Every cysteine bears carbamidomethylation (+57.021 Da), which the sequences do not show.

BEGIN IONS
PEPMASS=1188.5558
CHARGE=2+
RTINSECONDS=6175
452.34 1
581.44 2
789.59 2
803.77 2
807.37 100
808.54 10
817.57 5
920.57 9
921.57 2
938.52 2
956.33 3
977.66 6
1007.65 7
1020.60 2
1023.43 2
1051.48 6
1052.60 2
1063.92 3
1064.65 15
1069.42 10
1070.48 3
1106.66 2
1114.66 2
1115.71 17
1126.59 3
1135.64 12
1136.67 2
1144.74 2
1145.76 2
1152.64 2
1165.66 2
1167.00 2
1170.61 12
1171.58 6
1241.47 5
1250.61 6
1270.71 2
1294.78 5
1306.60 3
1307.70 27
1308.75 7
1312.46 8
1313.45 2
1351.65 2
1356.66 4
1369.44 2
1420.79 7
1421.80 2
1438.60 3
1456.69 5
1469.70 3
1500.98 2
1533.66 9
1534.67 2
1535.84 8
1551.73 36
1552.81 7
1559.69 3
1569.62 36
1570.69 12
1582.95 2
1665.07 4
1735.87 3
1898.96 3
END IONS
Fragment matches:
y4: 452.34
y5 +E: 581.44
y7 +PE: 807.37
y8 +I: 920.57
y9 +S: 1007.65
y10 +G: 1064.65
y11 +A: 1135.64
y12 +D: 1250.61
y13 +G: 1307.70
y14 +I: 1420.79
y15 +D: 1535.84
y17 +AE: 1735.87
b8: 956.33
b9 +I: 1069.42
b10 +G: 1126.59
b11 +D: 1241.47
b12 +A: 1312.46
b13 +G: 1369.44
b14 +S: 1456.69
b15 +I: 1569.62
y7-H2O: 789.59
b9-H2O: 1051.48
b12-H2O: 1294.78
b13-H2O: 1351.65
b14-H2O: 1438.60
b15-H2O: 1551.73
y7 13C: 808.54
y8 13C: 921.57
b9-H2O 13C: 1052.60
b9 13C: 1070.48
y11 13C: 1136.67
y13 13C: 1308.75
b12 13C: 1313.45
y14 13C: 1421.80
b15-H2O 13C: 1552.81
b15 13C: 1570.69
First choice: GWSYFAEDIGDAGSIPEELGEK(+6)
Reliability: 99%
Alternatives: none
Molecular formula: C100[13C]6H152N24O38
Precursor mass error: +2.9 ppm
Share of listed intensity explained: 78%
Bond coverage: 12 of 21
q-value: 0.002
From protein: rRNA processing protein RCL1 (RCL1, Q08096)
Taxon: Saccharomyces cerevisiae
Neutral mass: 2375.097 Da

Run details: Source species: Saccharomyces cerevisiae. Conditions of this sample: material: mother cells; treatment: alpha-factor synchronization; time: one cell cycle after G1 release; fraction: fraction 1. Enzymatic digestion was performed using trypsin. Measured on LTQ Orbitrap. Fragment tolerance: 0.5 m/z.